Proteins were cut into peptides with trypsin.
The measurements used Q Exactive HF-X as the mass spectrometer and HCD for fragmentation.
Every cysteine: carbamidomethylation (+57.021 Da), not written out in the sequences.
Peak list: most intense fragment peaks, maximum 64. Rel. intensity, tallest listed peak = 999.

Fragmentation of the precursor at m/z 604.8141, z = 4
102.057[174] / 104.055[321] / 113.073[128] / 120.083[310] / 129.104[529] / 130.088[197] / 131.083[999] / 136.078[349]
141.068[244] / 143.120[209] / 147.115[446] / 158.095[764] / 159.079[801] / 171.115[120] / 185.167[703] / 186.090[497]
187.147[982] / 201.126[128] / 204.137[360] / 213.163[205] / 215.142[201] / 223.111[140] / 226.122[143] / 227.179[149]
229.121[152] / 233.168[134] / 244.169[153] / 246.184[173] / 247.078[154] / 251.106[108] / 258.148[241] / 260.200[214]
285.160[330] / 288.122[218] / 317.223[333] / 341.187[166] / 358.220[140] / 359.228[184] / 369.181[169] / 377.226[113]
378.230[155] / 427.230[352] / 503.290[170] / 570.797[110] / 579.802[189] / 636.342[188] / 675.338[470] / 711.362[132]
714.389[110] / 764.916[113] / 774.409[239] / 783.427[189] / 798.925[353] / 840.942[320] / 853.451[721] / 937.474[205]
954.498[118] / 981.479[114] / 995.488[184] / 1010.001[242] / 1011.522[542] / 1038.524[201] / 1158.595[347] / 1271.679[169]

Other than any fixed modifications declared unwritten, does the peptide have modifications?
None.

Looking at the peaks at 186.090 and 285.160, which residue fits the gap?
Difference 99.070, in line with valine (V) (residue mass 99.068).

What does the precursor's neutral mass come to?
2415.227 Da. Working: subtract the proton mass 1.00728 from the m/z, then multiply by 4.

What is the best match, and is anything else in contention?
NAVIDEDSKVGHLTYVGDADLGK, 99%

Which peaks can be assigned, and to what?
y1	147.115
y2	204.137
y3	317.223
y5	503.290
y7	675.338
y8	774.409
y9	937.474
y10	1038.524
y19++	1010.001
y20+++	711.362
b2	186.090
b3	285.160
y1-H2O	129.104
y1-NH3	130.088
a2	158.095
E immonium	102.057
Y immonium	136.078

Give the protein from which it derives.
Bifunctional protein GlmU (glmU, A0AAW8R9D3, Carnobacterium divergens), residues 352 to 374.

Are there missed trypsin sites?
Yes; the enzyme missed 1, after K9.

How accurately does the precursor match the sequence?
m/z (calc) = 604.8052; error = +14.7 ppm.

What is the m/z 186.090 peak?
Ion: b2. m/z: 186.090. Corresponds to the first 2 residues (NA), charge 1+.